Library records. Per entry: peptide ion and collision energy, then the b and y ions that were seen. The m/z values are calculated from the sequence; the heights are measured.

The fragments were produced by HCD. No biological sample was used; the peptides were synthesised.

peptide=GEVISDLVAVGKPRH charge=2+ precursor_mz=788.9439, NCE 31
156.077 52 y1+
187.071 31 b2+
286.140 100 b3+
312.178 4 y2+
399.224 17 b4+
409.231 50 y3+
432.264 4 y8++
486.256 12 b5+
488.806 5 y9++
537.326 9 y4+
589.836 22 y11++
594.347 79 y5+
601.283 20 b6+
646.378 19 y12++
693.415 41 y6+
695.912 12 y13++
711.409 8 b14++
714.367 20 b7+
764.453 91 y7+
813.435 10 b8+
863.521 53 y8+
884.472 17 b9+
976.605 32 y9+
1091.632 26 y10+
1178.664 73 y11+
1291.748 18 y12+

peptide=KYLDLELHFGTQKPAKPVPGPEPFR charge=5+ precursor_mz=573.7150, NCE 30
175.119 15 y1+
210.124 10 y3++
292.166 4 b2+
322.187 4 y2+
323.171 45 y5++
400.208 67 y7++
419.240 100 y3+
431.243 16 y12+++
498.269 7 y9++
506.777 12 b8++
520.277 12 b4+
525.284 9 b13+++
548.283 18 y4+
562.317 7 y10++
580.311 11 b9++
597.835 4 y11++
608.822 6 b10++
618.340 13 y17+++
645.336 44 y5+
646.362 53 y12++
656.363 8 b17+++
659.346 14 b11++
664.027 5 y18+++
689.386 37 b18+++
702.357 35 y6+
723.375 14 b12++
740.744 23 b20+++
762.403 9 b6+
787.422 9 b13++
799.410 29 y7+
858.467 7 y23+++
875.487 8 b7+
995.531 11 y9+
995.536 11 y18++

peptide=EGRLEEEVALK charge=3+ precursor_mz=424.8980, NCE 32
147.113 88 y1+
166.121 1 y3++
215.655 4 y4++
260.197 67 y2+
293.153 1 b5++
331.234 100 y3+
343.172 5 b3+
409.219 3 y7++
430.302 66 y4+
456.257 7 b4+
543.811 2 y9++
559.345 32 y5+
572.322 12 y10++
585.299 13 b5+
688.388 20 y6+
714.342 17 b6+
817.430 2 y7+
843.384 16 b7+
942.453 1 b8+
1013.490 2 b9+

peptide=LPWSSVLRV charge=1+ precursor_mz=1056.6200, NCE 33
211.144 28 b2+
274.187 12 y2+
387.271 17 y3+
397.223 28 b3+
484.255 32 b4+
486.340 13 y4+
571.287 23 b5+
573.372 8 y5+
660.404 15 y6+
670.356 58 b6+
783.440 28 b7+
846.483 15 y7+
939.541 100 b8+
943.536 18 y8+

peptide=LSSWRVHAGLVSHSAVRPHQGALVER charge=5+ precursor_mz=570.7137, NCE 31
175.119 29 y1+
201.123 23 b2+
433.735 15 b7++
455.249 7 y8++
469.254 5 b8++
497.764 22 b9++
503.775 9 y9++
519.618 23 y14+++
548.629 14 y15+++
554.307 12 b10++
603.841 7 b11++
615.339 7 b17+++
631.360 15 y11++
638.354 34 y18+++
644.373 13 y6+
662.033 22 y19+++
666.878 43 y12++
693.377 10 b19+++
710.394 100 y13++
778.924 26 y14++
822.440 31 y15++
871.974 8 y16++

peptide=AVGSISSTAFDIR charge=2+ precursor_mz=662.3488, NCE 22
171.113 21 b2+
175.119 5 y1+
228.134 7 b3+
288.203 19 y2+
315.166 19 b4+
403.230 8 y3+
428.250 17 b5+
505.269 3 y9++
515.282 6 b6+
548.785 1 y10++
550.298 12 y4+
577.296 14 y11++
602.314 3 b7+
621.336 15 y5+
626.830 5 y12++
703.362 2 b8+
722.383 17 y6+
774.399 2 b9+
809.415 30 y7+
896.447 100 y8+
921.468 1 b10+
1009.531 23 y9+
1036.495 5 b11+
1096.563 6 y10+
1149.579 1 b12+
1153.585 37 y11+

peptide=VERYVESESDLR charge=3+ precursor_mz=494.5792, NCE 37
175.119 16 y1+
193.113 1 b3++
229.118 4 b2+
245.635 1 y4++
274.645 1 b4++
288.203 100 y2+
324.179 1 b5++
385.219 17 b3+
388.701 1 b6++
403.230 7 y3+
490.262 23 y4+
548.283 18 b4+
627.310 2 y10++
647.351 13 b5+
691.831 4 y11++
706.337 19 y6+
776.394 9 b6+
835.379 6 y7+
863.426 3 b7+
934.448 1 y8+
992.468 1 b8+
1079.500 1 b9+
1097.511 1 y9+

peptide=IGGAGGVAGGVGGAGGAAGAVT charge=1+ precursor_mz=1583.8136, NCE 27
512.283 13 b7+
583.320 10 b8+
603.310 5 y8+
640.341 8 b9+
674.347 5 y9+
697.363 19 b10+
731.368 5 y10+
788.390 56 y11+
796.431 68 b11+
853.453 22 b12+
887.458 16 y12+
910.474 16 b13+
944.480 21 y13+
981.511 63 b14+
1001.501 66 y14+
1038.533 21 b15+
1072.538 51 y15+
1095.554 19 b16+
1166.591 60 b17+
1171.607 6 y16+
1228.628 13 y17+
1237.628 71 b18+
1285.650 22 y18+
1294.650 25 b19+
1365.687 66 b20+
1413.708 22 y20+
1464.755 100 b21+
1470.729 12 y21+

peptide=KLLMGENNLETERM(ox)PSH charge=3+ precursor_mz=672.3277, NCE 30
156.077 100 y1+
242.186 13 b2+
243.109 5 y2+
322.153 4 y5++
340.162 16 y3+
355.270 11 b3+
437.198 3 y7++
450.734 5 b8++
486.311 8 b4+
487.197 1 y4+
501.719 2 y8++
507.276 1 b9++
543.332 3 b5+
558.261 2 y9++
615.283 2 y10++
622.321 1 b11++
643.298 5 y5+
736.825 3 y12++
764.893 3 b13++
765.336 26 y13++
772.341 6 y6+
786.418 4 b7+
830.856 29 y14++
838.411 5 b14++
873.388 11 y7+
887.398 36 y15++
900.461 12 b8+
930.453 8 b16++
943.940 16 y16++
1002.431 9 y8+
1013.545 1 b9+
1115.515 2 y9+
1229.558 1 y10+